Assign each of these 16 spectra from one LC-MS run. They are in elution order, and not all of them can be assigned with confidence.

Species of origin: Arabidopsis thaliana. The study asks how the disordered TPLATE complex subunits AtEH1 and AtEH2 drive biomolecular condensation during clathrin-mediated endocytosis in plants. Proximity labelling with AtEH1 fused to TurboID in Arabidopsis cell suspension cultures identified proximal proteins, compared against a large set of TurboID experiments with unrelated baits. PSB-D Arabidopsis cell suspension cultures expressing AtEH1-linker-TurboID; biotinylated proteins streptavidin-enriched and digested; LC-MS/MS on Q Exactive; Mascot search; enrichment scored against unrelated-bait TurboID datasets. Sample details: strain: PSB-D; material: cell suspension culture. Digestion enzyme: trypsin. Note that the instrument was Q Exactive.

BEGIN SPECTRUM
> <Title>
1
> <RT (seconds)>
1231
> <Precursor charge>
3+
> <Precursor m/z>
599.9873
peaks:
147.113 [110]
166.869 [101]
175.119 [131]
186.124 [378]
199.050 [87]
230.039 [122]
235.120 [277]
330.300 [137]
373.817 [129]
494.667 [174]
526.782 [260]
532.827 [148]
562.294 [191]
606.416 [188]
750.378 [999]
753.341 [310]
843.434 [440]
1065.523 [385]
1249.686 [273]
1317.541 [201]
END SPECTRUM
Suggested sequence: no reliable match

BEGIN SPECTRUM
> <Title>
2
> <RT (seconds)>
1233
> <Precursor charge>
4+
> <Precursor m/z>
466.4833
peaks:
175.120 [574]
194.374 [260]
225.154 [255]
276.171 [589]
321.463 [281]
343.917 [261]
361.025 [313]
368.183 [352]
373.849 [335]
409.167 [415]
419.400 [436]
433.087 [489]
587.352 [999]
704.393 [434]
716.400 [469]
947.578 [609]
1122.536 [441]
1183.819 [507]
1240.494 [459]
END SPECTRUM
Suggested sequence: no reliable match

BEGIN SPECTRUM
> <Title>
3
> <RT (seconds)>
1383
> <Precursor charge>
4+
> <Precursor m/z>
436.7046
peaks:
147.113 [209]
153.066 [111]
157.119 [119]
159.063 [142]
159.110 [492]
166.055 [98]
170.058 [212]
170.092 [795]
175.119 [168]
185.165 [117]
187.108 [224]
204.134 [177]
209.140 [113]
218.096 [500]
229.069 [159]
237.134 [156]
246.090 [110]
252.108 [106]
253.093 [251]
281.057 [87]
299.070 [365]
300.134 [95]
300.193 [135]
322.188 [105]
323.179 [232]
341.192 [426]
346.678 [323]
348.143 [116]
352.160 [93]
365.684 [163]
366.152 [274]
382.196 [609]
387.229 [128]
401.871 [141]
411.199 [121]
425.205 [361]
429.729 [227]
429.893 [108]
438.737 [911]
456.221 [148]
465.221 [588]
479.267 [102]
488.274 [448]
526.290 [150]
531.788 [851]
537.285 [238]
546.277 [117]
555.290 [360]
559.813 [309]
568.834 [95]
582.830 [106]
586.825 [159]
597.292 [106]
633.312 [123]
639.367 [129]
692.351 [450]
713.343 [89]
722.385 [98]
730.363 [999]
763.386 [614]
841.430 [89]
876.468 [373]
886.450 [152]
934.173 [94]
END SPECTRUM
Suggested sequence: not identified

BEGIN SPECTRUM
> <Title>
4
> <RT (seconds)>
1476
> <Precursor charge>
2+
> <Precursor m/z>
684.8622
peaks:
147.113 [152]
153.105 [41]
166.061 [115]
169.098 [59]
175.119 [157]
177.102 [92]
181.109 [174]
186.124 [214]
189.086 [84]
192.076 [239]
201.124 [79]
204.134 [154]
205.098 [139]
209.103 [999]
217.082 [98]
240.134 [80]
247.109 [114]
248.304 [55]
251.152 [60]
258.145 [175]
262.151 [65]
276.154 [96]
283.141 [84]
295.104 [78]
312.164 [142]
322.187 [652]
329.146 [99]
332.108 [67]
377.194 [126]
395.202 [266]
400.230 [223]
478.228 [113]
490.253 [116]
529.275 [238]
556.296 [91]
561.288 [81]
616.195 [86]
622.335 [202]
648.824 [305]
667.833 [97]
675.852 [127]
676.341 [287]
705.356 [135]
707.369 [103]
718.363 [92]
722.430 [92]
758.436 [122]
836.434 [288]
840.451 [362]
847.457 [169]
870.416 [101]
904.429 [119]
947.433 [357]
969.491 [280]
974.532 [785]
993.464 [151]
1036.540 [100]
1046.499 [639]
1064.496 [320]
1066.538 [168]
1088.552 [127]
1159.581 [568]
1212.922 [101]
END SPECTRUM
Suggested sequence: KEHPGIAFGEVGK [65%]
Interpreted peaks: {"y1": 147.11, "y2": 204.13, "y7": 707.37, "y10": 974.53, "y11++": 556.30, "b2": 258.15, "b3": 395.20, "b10": 1066.54, "y2-H2O": 186.12, "b2-H2O": 240.13, "b3-H2O": 377.19, "parent-H2O++": 675.85}
Likely co-fragmented peptide: AHLVNDVEDVEK [z=2] - b2 209.10, y2 276.15, b3 322.19, y4 490.25, y6 718.36, y8 947.43, b9 993.46, y9 1046.50, y10 1159.58

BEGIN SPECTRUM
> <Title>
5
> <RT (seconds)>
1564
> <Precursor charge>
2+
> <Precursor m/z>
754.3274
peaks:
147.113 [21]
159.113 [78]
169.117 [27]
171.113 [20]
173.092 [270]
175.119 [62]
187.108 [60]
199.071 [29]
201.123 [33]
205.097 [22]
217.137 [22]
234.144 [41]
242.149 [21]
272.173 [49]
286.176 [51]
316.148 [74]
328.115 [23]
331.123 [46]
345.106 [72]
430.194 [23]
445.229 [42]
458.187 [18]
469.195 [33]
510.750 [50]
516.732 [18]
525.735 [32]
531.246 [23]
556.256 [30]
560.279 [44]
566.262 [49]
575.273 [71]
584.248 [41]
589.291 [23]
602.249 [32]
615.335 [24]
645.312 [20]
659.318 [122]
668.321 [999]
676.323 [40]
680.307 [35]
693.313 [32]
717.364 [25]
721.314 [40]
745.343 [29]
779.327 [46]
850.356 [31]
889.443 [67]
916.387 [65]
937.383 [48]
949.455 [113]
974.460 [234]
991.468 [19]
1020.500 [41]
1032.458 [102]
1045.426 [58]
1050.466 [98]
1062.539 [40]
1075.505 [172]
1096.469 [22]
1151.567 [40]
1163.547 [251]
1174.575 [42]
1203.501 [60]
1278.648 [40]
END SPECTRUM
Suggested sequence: DGGDLEWMDREGK [35%]
Interpreted peaks: {"y1": 147.11, "y8": 1050.47, "y8++": 525.74, "y9": 1163.55, "b4": 345.11, "b5": 458.19, "y2-NH3": 187.11, "y3-NH3": 316.15, "y8-H2O": 1032.46, "y8-H2O++": 516.73, "a5": 430.19}

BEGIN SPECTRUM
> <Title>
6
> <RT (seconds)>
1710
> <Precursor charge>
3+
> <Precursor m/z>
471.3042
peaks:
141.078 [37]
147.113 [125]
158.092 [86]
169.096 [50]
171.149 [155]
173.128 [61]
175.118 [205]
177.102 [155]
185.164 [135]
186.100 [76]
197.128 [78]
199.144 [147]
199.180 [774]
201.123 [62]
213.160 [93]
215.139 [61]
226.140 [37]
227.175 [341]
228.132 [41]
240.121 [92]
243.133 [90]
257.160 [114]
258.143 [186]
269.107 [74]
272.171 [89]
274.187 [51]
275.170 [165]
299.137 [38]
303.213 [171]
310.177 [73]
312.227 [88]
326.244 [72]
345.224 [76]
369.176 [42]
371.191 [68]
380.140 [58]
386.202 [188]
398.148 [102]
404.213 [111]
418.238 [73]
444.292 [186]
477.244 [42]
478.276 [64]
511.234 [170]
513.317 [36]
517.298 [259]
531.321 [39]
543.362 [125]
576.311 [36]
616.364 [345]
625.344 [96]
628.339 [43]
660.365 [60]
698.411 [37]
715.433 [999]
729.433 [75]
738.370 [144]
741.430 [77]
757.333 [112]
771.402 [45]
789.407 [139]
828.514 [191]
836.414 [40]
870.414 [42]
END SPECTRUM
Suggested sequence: unknown
Seems to contain ions of: IIVVLEQK [z=2] - y1 147.11, b2 227.18, y2 275.17, b3 326.24, y3 404.21, y4 517.30, y5 616.36, y6 715.43, y7 828.51

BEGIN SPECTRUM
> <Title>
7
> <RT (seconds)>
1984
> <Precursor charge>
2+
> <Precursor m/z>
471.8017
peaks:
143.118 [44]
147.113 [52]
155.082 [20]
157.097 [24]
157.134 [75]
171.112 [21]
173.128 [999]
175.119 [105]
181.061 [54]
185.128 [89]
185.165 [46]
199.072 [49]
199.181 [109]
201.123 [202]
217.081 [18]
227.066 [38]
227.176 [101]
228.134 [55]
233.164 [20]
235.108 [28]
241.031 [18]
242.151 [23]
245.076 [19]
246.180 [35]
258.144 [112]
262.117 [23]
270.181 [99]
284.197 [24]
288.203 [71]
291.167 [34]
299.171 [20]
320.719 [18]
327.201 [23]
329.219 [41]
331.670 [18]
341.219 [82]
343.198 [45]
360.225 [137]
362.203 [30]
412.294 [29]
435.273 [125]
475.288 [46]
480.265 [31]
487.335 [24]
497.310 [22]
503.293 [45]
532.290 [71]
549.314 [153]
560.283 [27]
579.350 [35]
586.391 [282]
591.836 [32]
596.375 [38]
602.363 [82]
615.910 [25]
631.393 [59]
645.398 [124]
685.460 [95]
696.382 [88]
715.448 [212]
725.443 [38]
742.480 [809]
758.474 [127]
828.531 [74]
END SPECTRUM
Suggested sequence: LALGILASGK [90%]
Modified residues: none; Residues the ladder does not order: L1-A2, G4-I5, S8-G9
Interpreted peaks: {"y1": 147.11, "y3": 291.17, "y4": 362.20, "y5": 475.29, "y7": 645.40, "y8": 758.47, "b2": 185.13, "a2": 157.13}

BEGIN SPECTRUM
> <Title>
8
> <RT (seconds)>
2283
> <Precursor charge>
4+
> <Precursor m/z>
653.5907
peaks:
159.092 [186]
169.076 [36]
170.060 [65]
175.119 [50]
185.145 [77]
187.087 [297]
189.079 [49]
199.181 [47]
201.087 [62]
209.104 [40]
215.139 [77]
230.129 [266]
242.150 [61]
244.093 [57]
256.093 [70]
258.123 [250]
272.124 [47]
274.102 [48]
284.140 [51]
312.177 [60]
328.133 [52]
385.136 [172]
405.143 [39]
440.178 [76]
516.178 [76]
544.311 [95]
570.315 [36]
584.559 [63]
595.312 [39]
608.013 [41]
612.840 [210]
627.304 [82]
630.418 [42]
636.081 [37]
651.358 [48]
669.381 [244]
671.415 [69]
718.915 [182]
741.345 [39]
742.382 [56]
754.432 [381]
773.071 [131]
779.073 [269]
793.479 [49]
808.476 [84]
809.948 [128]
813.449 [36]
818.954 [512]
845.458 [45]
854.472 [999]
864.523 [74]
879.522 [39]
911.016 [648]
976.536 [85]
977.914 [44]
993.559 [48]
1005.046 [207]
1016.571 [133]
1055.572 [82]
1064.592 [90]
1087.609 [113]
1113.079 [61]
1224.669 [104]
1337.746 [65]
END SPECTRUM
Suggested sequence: unidentified
Seems to contain ions of: AWQDTGMLAEAVLHAHAHGRPTLK [z=4] - b2 258.12, y6 671.42, y7 808.48, y8 879.52, y9 1016.57, y10 1087.61, y11 1224.67, y12 1337.75

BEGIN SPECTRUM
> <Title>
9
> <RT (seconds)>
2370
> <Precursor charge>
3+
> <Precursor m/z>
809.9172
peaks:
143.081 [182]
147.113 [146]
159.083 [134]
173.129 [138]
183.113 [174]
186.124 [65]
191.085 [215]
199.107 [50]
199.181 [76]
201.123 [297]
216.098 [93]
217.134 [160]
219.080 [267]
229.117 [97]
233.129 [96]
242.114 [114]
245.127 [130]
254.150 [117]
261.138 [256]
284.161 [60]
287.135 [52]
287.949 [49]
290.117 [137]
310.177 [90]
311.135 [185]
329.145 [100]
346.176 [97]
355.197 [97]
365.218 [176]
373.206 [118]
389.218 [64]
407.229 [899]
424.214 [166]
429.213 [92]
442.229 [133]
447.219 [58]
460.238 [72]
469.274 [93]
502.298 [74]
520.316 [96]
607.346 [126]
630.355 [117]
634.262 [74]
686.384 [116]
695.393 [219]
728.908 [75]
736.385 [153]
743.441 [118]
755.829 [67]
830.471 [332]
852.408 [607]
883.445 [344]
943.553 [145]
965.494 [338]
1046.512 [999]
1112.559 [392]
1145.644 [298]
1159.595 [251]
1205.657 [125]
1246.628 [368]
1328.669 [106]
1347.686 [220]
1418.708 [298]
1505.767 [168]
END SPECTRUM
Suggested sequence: unidentified
Seems to contain ions of: ISATSIYFESLPYK [z=2] - y1 147.11, b2 201.12, y2 310.18, b4 373.21, y3 407.23, b5 460.24, y4 520.32, y5 607.35, b7 736.39, y8 1046.51, y9 1159.60, y10 1246.63, y11 1347.69

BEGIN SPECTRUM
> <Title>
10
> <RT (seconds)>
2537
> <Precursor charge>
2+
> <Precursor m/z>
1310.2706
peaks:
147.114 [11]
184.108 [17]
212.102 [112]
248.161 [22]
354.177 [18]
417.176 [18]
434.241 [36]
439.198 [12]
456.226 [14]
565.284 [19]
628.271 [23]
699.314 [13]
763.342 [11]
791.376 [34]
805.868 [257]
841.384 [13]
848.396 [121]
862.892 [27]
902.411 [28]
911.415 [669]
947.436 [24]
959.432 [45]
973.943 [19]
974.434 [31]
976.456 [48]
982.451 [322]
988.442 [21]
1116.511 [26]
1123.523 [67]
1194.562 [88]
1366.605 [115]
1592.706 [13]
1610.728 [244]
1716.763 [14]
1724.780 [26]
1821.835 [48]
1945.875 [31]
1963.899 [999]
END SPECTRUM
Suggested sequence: not identified

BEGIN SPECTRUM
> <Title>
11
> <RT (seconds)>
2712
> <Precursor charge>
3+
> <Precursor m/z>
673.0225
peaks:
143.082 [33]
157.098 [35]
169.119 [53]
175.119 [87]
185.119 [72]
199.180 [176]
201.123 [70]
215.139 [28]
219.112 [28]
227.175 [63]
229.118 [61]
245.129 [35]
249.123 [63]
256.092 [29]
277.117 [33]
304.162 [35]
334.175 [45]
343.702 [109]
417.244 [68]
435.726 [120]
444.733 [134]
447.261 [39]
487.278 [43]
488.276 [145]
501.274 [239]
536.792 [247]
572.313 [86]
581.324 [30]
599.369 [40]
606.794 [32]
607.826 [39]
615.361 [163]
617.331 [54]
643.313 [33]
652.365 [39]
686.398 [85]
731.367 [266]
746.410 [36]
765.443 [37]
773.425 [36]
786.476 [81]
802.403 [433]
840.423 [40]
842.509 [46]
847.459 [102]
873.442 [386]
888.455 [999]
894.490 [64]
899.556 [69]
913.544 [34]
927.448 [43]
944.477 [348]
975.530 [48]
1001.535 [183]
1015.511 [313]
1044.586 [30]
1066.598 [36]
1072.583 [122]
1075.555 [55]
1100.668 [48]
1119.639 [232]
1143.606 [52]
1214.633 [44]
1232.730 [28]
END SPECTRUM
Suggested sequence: RFPTLASDIAAAANEALER via the M+1 peak [90%]
Modified residues: none; Residues the ladder does not order: R1-L5
Interpreted peaks: {"y1": 175.12, "y2": 304.16, "y3": 417.24, "y4": 488.28, "y5": 617.33, "y6": 731.37, "y7": 802.40, "y8": 873.44, "y9": 944.48, "y10": 1015.51, "b5": 615.36, "b6": 686.40, "b6++": 343.70, "b7": 773.43, "b8": 888.46, "b8++": 444.73, "b9": 1001.54, "b9++": 501.27, "b10": 1072.58, "b10++": 536.79, "b11": 1143.61, "b11++": 572.31, "b12++": 607.83, "y9-NH3": 927.45, "b8-H2O++": 435.73, "a10": 1044.59, "int. AA": 143.08, "int. DI-CO": 201.12, "int. TL": 215.14, "int. DI": 229.12, "int. FP": 245.13}

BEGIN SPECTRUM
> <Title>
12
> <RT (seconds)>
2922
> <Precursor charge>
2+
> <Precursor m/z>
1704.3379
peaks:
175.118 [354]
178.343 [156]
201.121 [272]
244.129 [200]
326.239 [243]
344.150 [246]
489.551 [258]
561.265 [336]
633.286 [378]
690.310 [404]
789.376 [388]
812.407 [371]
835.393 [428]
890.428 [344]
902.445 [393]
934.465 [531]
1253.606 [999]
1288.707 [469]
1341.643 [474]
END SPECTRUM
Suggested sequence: unidentified

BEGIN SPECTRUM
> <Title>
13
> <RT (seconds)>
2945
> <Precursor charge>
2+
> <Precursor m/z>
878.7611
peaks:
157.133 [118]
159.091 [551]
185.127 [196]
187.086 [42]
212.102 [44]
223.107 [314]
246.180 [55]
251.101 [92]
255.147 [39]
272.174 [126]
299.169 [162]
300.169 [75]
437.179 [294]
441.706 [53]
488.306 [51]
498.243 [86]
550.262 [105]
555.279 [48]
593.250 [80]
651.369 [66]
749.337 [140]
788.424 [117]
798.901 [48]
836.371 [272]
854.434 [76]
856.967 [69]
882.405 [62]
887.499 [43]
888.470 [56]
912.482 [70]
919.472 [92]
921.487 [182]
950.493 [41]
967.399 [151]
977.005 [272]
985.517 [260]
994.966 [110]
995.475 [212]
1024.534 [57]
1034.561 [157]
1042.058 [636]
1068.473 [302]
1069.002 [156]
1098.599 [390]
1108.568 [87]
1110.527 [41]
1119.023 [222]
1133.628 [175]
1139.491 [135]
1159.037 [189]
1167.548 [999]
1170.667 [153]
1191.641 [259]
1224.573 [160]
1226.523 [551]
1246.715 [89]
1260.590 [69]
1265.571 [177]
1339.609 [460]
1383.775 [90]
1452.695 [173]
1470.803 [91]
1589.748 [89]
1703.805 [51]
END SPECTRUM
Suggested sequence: none found

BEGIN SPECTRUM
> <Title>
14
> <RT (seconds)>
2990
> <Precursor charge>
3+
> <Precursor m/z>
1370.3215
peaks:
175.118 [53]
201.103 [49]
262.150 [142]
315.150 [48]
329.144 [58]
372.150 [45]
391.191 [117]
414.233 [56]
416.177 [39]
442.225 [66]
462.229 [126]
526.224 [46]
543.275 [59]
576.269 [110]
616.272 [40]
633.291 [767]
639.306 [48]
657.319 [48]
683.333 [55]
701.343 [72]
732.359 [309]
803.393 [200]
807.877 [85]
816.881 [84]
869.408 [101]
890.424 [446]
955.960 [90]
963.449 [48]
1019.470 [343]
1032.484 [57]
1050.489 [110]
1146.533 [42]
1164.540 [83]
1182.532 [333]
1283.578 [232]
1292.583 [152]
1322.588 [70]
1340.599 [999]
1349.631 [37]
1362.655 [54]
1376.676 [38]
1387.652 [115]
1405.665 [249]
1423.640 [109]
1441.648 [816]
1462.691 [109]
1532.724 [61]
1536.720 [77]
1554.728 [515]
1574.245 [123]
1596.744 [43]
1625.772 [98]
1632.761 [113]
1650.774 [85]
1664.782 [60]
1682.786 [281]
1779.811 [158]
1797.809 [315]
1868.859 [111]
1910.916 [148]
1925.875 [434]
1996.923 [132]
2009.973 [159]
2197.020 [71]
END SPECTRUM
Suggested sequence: no peptide assigned

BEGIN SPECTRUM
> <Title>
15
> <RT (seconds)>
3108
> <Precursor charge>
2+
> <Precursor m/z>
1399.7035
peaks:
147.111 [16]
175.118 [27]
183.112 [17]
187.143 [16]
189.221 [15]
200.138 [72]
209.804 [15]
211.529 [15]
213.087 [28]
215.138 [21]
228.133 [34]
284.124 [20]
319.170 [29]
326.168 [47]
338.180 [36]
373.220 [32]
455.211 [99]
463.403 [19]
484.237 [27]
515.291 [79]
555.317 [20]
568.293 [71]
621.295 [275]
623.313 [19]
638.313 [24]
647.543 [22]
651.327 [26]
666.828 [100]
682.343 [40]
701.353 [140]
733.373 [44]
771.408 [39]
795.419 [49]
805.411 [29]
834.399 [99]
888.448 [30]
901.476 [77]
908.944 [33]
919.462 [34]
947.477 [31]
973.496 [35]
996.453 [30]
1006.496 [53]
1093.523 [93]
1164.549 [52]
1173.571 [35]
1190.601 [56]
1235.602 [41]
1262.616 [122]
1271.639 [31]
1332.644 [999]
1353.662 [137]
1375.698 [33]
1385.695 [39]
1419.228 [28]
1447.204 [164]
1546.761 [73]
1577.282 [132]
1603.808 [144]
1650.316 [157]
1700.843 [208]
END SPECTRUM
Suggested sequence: unidentified
Seems to contain ions of: SLTLENLFGSAFMNELQSIGEPVSGR [z=2] - y1 175.12, y3 319.17, y5 515.29, y7 701.35, y9 901.48, y13 1385.70

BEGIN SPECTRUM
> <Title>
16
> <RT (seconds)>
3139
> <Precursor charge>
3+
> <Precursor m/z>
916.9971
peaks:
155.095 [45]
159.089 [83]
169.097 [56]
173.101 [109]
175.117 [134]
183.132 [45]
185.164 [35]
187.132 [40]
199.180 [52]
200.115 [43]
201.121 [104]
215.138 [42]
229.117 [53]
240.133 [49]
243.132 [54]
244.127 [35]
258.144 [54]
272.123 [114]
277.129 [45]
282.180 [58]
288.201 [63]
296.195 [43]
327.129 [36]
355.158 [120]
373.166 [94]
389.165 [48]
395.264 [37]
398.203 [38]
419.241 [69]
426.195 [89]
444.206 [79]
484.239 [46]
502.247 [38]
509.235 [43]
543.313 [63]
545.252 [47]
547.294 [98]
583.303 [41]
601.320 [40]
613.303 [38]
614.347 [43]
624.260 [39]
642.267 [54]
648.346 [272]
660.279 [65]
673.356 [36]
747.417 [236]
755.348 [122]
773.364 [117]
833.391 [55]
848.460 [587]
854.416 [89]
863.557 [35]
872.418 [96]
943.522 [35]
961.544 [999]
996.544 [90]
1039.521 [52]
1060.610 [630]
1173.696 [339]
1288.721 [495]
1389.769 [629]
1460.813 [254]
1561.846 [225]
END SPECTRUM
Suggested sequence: unknown